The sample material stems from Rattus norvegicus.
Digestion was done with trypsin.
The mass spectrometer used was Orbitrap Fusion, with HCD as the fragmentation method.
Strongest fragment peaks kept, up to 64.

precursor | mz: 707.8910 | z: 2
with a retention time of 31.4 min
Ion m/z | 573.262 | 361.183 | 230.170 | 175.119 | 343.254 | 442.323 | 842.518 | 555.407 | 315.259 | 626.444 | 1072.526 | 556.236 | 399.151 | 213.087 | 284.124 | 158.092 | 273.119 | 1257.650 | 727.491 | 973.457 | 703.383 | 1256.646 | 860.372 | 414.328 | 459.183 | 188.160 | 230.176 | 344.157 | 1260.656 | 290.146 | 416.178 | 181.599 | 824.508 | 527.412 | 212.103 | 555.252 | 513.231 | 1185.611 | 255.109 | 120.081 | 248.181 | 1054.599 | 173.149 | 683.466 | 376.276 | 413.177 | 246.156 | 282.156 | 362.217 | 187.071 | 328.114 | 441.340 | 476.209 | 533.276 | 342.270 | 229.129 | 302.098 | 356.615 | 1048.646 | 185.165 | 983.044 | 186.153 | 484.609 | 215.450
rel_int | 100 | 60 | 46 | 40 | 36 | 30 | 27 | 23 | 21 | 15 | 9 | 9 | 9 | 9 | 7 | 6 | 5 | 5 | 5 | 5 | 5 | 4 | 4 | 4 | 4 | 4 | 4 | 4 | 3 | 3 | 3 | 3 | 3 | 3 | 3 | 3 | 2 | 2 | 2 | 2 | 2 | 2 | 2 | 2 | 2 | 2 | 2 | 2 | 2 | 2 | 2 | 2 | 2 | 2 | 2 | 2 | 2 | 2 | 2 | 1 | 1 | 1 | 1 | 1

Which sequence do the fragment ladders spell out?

The neutral mass of the precursor (m/z 707.8910, 2+) is 1413.767 Da.

Stepping through the y ions from the C-terminus, beginning from water plus a proton (19.018):
y1 175.119: +156.101 = R
y2 290.146: +115.027 = D
y3 361.183: +71.037 = A
y4 476.209: +115.026 = D
y5 573.262: +97.053 = P
y ion 860.372: +287.110 = maybe T + W; order not shown
y ion 973.457: +113.085 = L/I
y ion 1072.526: +99.069 = V
Gap between the last y ion and the whole peptide (MH+): 342.25 = L/I with the terminal +229.16

Here is the b series, read from the N-terminus and starting from a proton (1.007):
b1 343.254: +342.247 = L/I with the terminal +229.16
b2 442.323: +99.069 = V
b3 555.407: +113.084 = L/I
b4 626.444: +71.037 = A
b5 727.491: +101.047 = T
b6 842.518: +115.027 = D
b8 1054.599: +212.081 = maybe D + P; order not shown
MH+ less water exceeds the last b ion by 342.17, corresponding to maybe R + W; order not shown

Peptide matched to the spectrum: (tmt)-IVLATDPDADR, computed mass 1413.767 Da. Caveat: nothing in these steps tells L from I.

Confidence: near certain
Assigned peaks:
y1-NH3: 158.092
y1: 175.119
internal-DA: 187.071
internal-DP: 213.087
tag ion: 230.170
y2-NH3: 273.119
internal-PDA: 284.124
y2: 290.146
internal-DAD: 302.098
a1: 315.259
internal-DPD: 328.114
b1: 343.254
y3-NH3: 344.157
y3: 361.183
internal-DPDA: 399.151
a2: 414.328
b2: 442.323
y4-NH3: 459.183
y4: 476.209
a3: 527.412
y5-H2O: 555.252
b3: 555.407
y5-NH3: 556.236
y5: 573.262
b4: 626.444
b5: 727.491
b6-H2O: 824.508
b6: 842.518
y8: 860.372
y9: 973.457
b8: 1054.599
y10: 1072.526